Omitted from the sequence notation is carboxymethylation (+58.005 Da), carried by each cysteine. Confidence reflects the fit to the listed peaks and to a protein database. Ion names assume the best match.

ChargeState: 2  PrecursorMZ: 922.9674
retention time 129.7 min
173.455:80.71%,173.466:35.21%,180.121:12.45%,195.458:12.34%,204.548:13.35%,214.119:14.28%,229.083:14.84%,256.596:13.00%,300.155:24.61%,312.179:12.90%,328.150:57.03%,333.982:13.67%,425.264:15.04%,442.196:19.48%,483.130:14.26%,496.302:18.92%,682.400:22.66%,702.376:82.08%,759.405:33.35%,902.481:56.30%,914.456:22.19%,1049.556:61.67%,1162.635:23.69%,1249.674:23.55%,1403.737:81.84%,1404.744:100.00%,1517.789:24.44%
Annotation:
mz,ion
1404.744,y13 13C
702.376,y13++
1403.737,y13
1049.556,y9
328.150,b3
902.481,y8
759.405,y14++
300.155,a3
1517.789,y14
1162.635,y10
1249.674,y11
682.400,y6
914.456,precursor-NH3++
442.196,b4
496.302,y4
425.264,y3
229.083,b2
214.119,internal-VN
312.179,y2
Candidates, best first:
1. (+27.99)-EAVNPGSLFGYSVALHR - 0.90
Modifications: formylation on the N-terminus
Chemical formula: C83H125N23O25
Bond coverage: 11 of 16
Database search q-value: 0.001
Observed mass: 1843.920 Da

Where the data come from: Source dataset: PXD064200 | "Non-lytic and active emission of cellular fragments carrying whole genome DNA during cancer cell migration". Sample from Mus musculus. Peptides were produced with trypsin as the protease. Spectra were acquired on Orbitrap Fusion.